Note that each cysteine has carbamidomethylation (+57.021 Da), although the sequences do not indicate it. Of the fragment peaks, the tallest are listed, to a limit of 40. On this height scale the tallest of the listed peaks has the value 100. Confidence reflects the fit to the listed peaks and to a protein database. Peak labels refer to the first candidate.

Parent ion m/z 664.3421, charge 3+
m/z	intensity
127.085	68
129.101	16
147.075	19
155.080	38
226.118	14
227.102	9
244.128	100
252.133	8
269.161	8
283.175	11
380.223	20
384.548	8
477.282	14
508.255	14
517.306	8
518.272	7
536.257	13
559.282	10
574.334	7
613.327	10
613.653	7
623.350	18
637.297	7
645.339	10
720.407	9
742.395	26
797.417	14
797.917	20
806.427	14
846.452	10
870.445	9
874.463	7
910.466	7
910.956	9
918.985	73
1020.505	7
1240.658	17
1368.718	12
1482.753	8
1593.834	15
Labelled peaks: 147.075 = y1 +Q | 244.128 = y2 +P | 623.350 = y6 | 720.407 = y7 +P | 874.463 = y9 +GP | 742.395 = y15++ | 806.427 = y16++ +Q | 870.445 = y17++ +Q | 918.985 = y18++ +P | 645.339 = y19+++ +P | 155.080 = b2 +GP | 252.133 = b3 +P | 508.255 = b5 +QQ | 559.282 = b11++ | 226.118 = y2-H2O | 227.102 = y2-NH3 | 797.917 = y16-NH3++ | 910.466 = y18-NH3++ | 127.085 = a2 | 283.175 = internal PGK | 477.282 = internal PPPGK | 574.334 = internal PPPPGK
Ranking:
1) GPPQQGGNRPQGPPPPGKPQ: 90%
Modified residues: none | Elemental formula: C86H135N29O26 | Error: -4.4 ppm | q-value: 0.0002 | Protein match: Basic salivary proline-rich protein 1 (PRB1, P04280) | Organism: Homo sapiens | Neutral mass: 1990.004 Da

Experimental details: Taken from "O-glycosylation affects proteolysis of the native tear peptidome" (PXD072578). Biological source: Homo sapiens. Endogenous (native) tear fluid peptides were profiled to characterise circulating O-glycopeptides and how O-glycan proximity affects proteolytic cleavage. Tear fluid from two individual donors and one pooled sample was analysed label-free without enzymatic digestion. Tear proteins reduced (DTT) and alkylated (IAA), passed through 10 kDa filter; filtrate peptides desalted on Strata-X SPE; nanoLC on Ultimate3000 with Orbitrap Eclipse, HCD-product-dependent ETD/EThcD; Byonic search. Recorded for this sample: material: tear fluid; extract: endogenous peptides (10 kDa filtrate). There was no protease digestion in this experiment. Fragmentation was carried out by HCD, with Orbitrap Eclipse as the instrument.